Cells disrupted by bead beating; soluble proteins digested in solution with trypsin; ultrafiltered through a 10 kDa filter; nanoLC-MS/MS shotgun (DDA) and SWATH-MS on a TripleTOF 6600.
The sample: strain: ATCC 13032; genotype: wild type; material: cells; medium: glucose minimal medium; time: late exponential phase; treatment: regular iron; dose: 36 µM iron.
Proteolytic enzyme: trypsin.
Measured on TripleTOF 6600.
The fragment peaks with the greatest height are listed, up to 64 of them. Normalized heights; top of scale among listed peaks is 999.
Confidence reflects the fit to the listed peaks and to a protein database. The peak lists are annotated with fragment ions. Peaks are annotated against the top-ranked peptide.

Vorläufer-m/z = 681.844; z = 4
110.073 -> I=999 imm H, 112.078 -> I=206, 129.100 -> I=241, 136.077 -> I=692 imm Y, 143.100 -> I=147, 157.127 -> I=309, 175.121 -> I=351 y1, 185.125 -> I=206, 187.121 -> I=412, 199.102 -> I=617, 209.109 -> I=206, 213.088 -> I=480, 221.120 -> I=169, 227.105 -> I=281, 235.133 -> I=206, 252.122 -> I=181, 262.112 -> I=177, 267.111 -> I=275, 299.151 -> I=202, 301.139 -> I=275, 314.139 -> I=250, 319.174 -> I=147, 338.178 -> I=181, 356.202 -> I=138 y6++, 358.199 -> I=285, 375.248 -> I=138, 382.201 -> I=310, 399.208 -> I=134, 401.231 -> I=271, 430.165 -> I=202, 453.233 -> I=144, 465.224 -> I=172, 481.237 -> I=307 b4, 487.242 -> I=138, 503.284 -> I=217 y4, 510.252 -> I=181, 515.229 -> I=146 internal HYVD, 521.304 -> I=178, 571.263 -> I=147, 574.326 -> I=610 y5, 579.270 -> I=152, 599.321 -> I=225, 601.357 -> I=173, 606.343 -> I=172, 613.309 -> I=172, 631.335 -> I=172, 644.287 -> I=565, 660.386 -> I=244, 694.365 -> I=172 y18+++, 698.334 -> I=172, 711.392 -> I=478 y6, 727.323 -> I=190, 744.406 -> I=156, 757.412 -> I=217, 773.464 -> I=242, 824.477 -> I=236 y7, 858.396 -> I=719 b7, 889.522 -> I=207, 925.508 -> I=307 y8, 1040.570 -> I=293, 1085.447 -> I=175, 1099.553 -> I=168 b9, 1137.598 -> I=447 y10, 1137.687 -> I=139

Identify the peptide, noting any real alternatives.
TIEHYVDLQYVPEPDTLHAQISR - 99%

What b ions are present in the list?
b4, b7 and b9.

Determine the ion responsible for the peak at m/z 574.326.
The peak at m/z 574.326 is y5: the last 5 residues (AQISR), charge 1+.

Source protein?
asparagine synthase (glutamine-hydrolyzing) (Cgl2196, Q8NNK1), residues 186 to 208.

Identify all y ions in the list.
y1, y4, y5, y6, y7, y8, y10 and y18.